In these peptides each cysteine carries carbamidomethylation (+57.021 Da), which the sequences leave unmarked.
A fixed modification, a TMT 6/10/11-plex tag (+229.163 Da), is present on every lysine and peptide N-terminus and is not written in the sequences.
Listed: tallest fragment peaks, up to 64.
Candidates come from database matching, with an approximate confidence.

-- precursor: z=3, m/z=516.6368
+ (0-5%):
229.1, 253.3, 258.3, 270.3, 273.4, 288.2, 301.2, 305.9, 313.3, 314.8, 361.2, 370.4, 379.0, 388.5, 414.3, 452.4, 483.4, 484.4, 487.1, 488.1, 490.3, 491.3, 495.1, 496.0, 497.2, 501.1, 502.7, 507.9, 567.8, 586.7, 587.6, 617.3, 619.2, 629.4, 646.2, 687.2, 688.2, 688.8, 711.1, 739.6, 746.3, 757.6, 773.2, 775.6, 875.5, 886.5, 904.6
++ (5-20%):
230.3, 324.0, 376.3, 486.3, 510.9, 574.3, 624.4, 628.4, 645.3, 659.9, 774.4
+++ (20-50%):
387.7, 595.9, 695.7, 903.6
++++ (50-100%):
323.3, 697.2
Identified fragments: {"301.2": "b1", "323.3": "b4²⁺", "376.3": "y1", "387.7": "y4²⁺ or b5²⁺", "414.3": "b2", "510.9": "p-H2O³⁺", "567.8": "y7²⁺", "574.3": "b3", "624.4": "y8²⁺", "628.4": "y3-NH3", "629.4": "y3-NH3 M+1", "645.3": "b4", "646.2": "b4 M+1", "774.4": "b5 or y4", "903.6": "y5", "904.6": "y5 M+1"}
Candidate peptides:
#1 AICAEELRK (very strong)
Modifications: only the fixed ones | Elemental formula: C61[13C]8H120N16[15N]2O19S | Monoisotopic mass: 1546.8907 Da | Precursor mass error: -1.4 ppm | Backbone bonds with an ion: 5 of 8 | Protein's organism: Paratrimastix pyriformis | Measured neutral mass: 1546.889 Da | Peptide ends: one end was not made by the enzyme | Stretches of unproven order: E5-R8

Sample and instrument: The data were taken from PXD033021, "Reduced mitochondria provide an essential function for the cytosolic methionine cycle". Sample species: Paratrimastix pyriformis. Sample conditions: material: cells; tmt channels: differential centrifugation subcellular fractions (LOPIT). Proteins were subjected to digestion with trypsin. Mass spectrometer: Orbitrap Fusion. Fragmentation method: CID. MS2 resolution: low (0.5 m/z tolerance).